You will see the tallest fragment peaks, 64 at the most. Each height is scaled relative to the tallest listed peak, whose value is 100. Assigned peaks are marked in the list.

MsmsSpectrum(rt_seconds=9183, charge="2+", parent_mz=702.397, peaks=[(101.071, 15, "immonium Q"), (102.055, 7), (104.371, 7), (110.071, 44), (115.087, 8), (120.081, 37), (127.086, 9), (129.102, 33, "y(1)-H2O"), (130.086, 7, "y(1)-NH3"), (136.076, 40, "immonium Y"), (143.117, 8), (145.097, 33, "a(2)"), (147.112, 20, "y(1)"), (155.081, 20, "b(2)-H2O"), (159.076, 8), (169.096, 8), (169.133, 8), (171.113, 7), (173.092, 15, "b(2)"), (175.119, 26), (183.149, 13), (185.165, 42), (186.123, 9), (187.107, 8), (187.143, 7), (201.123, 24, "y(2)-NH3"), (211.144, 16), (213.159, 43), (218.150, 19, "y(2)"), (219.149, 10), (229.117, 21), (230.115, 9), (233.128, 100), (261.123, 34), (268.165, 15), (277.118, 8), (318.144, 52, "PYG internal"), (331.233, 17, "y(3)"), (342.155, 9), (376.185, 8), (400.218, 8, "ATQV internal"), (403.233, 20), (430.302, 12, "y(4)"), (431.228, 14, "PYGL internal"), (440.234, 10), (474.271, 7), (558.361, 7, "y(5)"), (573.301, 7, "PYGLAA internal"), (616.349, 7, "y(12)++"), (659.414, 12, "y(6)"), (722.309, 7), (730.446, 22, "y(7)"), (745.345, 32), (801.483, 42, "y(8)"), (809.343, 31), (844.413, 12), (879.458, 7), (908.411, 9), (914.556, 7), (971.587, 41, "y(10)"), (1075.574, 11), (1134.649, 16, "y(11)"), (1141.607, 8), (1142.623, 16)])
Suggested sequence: TAPYGLAATQVLAK
Reliability: 99%
Elemental formula: C64H106N16O19
Calculated monoisotopic mass: 1402.7820 Da
Backbone bonds with an ion: 11 of 13
From protein: Molybdate ABC transporter, periplasmic molybdate-binding protein (modA_1, A0ABR4RLS9)
Residues: 138-151
Protein's organism: Bordetella bronchiseptica
Precursor neutral mass: 1402.779 Da
Stretches of unproven order: T1-A2, G5-L6

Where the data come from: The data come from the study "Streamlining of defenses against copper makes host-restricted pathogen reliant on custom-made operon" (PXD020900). The sample material stems from Bordetella bronchiseptica. Sample details: material: cells; medium: Stainer-Scholte medium. Digestion of the proteins employed trypsin. Mass spectrometer: Q Exactive.